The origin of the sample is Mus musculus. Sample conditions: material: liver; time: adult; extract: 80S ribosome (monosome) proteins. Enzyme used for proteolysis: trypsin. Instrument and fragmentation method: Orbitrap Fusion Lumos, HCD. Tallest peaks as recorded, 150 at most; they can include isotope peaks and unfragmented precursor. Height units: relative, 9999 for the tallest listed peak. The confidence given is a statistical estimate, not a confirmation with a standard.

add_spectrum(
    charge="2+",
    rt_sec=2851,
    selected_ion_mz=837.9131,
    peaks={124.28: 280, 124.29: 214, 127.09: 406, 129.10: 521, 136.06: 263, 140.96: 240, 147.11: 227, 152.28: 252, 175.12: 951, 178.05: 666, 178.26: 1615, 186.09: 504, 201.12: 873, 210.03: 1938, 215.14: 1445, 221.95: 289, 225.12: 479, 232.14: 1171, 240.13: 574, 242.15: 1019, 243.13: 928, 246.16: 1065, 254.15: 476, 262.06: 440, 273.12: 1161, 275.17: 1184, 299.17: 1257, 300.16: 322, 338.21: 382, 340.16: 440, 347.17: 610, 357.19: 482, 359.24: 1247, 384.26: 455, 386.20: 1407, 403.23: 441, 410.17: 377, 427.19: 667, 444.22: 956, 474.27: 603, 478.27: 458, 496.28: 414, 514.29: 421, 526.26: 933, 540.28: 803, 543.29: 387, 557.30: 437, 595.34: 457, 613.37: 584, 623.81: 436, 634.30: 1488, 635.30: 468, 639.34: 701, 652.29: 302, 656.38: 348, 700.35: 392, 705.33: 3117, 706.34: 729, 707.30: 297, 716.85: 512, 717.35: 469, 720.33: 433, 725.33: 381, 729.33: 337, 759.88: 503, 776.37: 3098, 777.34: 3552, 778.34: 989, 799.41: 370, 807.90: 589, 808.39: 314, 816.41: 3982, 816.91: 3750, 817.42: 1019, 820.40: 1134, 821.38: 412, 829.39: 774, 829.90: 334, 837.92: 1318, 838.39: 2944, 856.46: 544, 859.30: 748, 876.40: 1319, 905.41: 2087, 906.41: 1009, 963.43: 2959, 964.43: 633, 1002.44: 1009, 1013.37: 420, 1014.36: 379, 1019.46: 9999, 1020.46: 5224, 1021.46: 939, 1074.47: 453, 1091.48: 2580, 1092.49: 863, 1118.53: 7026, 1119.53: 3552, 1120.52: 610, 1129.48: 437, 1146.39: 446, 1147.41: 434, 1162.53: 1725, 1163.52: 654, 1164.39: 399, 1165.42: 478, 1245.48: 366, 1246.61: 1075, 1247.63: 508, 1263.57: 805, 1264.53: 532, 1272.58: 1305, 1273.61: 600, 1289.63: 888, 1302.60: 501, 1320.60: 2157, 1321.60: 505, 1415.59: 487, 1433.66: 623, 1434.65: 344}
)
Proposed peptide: ISGQK[+43.0058]VNEAAC[+57.0215]DIAR (good, 90%)
PTMs: carbamylation on K5 and carbamidomethylation on C11; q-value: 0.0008; Observed mass: 1673.812 Da
Labelled peaks: y1 (175.12) | internal GQ (186.09) | b2 (201.12) | b3-18 (240.13) | y2 (246.16) | internal SGQ (273.12) | internal GQK[+43.0058] (357.19) | y3 (359.24) | b4 (386.20) | internal SGQK[+43.0058] (444.22) | y4 (474.27) | b5-17 (540.28) | b5 (557.30) | y5 (634.30) | y5 13C (635.30) | b6-17 (639.34) | y12-18^2 (700.35) | y6 (705.33) | y6 13C (706.34) | y7 (776.37) | p-17^2 (829.39) | p^2 (837.92) | y8 (905.41) | y8 13C (906.41) | y9 (1019.46) | y9 13C (1020.46) | y9 13C2 (1021.46) | y10 (1118.53) | y10 13C (1119.53) | y11-17 (1272.58) | y11 (1289.63)